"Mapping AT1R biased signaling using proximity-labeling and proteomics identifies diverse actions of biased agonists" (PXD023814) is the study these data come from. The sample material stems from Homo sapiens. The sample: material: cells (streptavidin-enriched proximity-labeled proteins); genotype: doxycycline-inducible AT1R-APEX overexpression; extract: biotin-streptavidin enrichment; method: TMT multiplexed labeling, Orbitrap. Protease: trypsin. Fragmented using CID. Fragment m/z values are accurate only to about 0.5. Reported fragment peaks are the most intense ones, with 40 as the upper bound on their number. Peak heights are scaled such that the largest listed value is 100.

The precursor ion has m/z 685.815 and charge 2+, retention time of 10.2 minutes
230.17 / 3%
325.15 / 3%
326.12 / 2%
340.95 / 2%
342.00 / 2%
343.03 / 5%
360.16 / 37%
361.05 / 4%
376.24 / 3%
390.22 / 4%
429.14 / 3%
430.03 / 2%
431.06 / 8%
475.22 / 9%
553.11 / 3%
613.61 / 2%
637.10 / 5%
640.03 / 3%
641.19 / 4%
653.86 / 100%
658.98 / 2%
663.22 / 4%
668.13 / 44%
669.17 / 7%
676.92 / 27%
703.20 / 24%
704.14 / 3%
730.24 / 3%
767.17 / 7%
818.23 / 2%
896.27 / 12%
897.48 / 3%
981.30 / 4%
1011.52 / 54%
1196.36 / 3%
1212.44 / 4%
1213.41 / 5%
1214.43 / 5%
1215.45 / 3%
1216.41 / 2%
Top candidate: [TMT6plex]-C[Carbamidomethyl]YDVEDGQR (99%)
Formula: C53[13C]4H88N15[15N]O21S | Intensity explained: 58% | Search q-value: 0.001 | Protein match: Transmembrane 9 superfamily member 2 (TM9SF2, Q99805) | Position in protein: 164-172 | Species: Homo sapiens | Observed mass: 1369.615 Da | Order taken from the database: G7-Q8
Identified fragments: 360.16 -> y3, 361.05 -> y3 M+1, 390.22 -> b1, 475.22 -> y4, 553.11 -> b2, 640.03 -> a3, 668.13 -> b3, 669.17 -> b3 M+1, 676.92 -> precursor-18(2+), 703.20 -> y6, 704.14 -> y6 M+1, 767.17 -> b4, 818.23 -> y7, 896.27 -> b5, 981.30 -> y8, 1011.52 -> b6, 1196.36 -> b8